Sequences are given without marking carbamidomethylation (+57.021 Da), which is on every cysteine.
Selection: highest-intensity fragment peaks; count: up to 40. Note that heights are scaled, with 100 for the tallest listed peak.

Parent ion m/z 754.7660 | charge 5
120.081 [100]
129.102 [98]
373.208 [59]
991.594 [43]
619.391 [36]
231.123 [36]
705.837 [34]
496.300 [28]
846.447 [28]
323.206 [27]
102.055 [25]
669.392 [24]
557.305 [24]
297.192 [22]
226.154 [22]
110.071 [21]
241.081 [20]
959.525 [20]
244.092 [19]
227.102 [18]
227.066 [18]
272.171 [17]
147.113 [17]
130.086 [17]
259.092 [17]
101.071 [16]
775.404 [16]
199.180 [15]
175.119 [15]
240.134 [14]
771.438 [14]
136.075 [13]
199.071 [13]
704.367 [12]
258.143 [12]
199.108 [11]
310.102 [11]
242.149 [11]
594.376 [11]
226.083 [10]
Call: TKGGNVFAALIQDQS(+79.97)EEEEEEEKHPPKPAKPEK
Confidence: fairly confident, 90%
Lower-ranked matches: n/a
Formula: C160H254N43O60P
Monoisotopic mass: 3768.7884 Da
Mass error: +1.4 ppm
Intensity explained: 78%
From protein: ATP-binding cassette sub-family F member 1 (ABCF1, Q8NE71)
Residues: 126-158
Observed mass: 3768.794 Da
Peak labels: imm(Q) at 101.071, imm(E) at 102.055, imm(H) at 110.071, imm(F) at 120.081, y1-H2O at 129.102, y1-NH3 at 130.086, y1 at 147.113, PE-CO internal at 199.108, PK internal at 226.154, PE internal at 227.102, EE-H2O internal at 241.081, y4-H2O^2 at 242.149, QD internal at 244.092, y2-H2O at 258.143, EE internal at 259.092, KPA internal at 297.192, PPK internal at 323.206, y3 at 373.208, y9^2 at 496.300, b6 at 557.305, PPKPAK internal at 619.391, y6 at 669.392, b7 at 704.367, b8 at 775.404, b9 at 846.447, b10 at 959.525, y9 at 991.594

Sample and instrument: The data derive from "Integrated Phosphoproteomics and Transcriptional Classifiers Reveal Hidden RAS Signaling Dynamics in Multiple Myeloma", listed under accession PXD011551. Origin (species): Homo sapiens. Sample details: health: multiple myeloma; strain: MM.1S; extract: phosphopeptide enrichment (Fe3+-IMAC). Proteolysis was carried out with trypsin. Fragmentation by HCD; spectra measured on Q Exactive Plus.